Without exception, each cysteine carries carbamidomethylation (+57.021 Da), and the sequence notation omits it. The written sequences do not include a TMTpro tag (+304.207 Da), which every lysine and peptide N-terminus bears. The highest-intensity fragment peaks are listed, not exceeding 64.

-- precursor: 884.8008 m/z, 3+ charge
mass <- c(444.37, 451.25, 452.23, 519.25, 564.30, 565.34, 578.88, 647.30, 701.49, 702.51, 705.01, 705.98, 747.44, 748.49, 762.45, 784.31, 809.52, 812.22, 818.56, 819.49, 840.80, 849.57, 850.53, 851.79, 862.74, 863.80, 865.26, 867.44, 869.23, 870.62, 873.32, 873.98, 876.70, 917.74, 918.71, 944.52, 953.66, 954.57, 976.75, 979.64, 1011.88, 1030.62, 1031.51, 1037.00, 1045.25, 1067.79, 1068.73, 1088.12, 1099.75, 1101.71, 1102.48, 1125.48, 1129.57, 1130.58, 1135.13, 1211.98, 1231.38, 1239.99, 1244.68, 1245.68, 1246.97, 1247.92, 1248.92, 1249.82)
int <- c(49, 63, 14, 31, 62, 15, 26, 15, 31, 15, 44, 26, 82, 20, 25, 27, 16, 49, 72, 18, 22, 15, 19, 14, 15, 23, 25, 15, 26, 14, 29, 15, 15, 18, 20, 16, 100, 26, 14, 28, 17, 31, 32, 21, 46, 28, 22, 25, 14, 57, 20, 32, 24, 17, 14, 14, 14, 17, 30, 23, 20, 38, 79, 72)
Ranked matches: {"VDIDAPDVDVH(ox)GPDWHLK": "60%"}
Precursor neutral mass: 2651.381 Da
Fragment assignments: 444.37: y4++; 451.25: y1; 452.23: y1 isotope; 519.25: b2; 564.30: y2; 565.34: y2 isotope; 578.88: y7++; 701.49: y3; 702.51: y3 isotope; 705.01: y9++; 747.44: b4; 748.49: b4 isotope; 762.45: y10++; 812.22: y11++; 818.56: b5; 819.49: b5 isotope; 870.62: y4-NH3; 953.66: y14++; 976.75: b15++; 1030.62: b7; 1045.25: b16++; 1067.79: y16++; 1099.75: y6; 1101.71: b17++; 1125.48: y17++; 1129.57: b8; 1130.58: b8 isotope; 1244.68: b9; 1245.68: b9 isotope

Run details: Origin (species): Homo sapiens. For digestion, trypsin was used. Data were collected with CID fragmentation on Orbitrap Fusion. Low-resolution MS/MS; allow 0.5 m/z on fragment masses.